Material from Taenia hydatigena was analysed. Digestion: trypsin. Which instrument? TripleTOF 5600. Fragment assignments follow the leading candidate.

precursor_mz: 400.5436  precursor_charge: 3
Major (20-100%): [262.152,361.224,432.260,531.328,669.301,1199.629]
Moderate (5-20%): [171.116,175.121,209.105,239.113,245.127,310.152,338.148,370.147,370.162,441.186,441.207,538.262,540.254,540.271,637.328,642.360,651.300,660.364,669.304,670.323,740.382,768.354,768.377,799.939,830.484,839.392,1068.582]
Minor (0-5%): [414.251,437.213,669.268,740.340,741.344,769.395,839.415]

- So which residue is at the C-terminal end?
  That is arginine (R).

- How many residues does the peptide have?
  Residue count: 11.

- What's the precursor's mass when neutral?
  1198.609 Da, i.e. (m/z − 1.00728) × 3.

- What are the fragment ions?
  175.121 -> y1 +R, 262.152 -> y2 +S, 361.224 -> y3 +V, 432.260 -> y4 +A, 531.328 -> y5 +V, 660.364 -> y6 +E, 830.484 -> y8 +AV, 1068.582 -> y10 +TH, 370.162 -> b3 +MTH, 441.186 -> b4 +A, 540.254 -> b5 +V, 669.301 -> b6 +E, 768.377 -> b7 +V, 839.415 -> b8 +A, 245.127 -> y2-NH3, 414.251 -> y4-H2O, 642.360 -> y6-H2O, 651.300 -> b6-H2O, 740.382 -> a7, 1199.629 -> precursor, 209.105 -> internal HA, 310.152 -> internal THA

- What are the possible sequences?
  MTHAVEVAVSR, probability 0.99

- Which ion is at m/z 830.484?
  m/z: 830.484 | Ion: y8 | Description: the last 8 residues (AVEVAVSR), charge 1+

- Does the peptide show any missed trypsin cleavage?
  Count: 0.

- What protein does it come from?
  Aldo_ket_red domain-containing protein (TASK_LOCUS234, A0A0R3VSS4, Taenia asiatica), residues 29 to 39 (not unique: other genes encoding it, 1).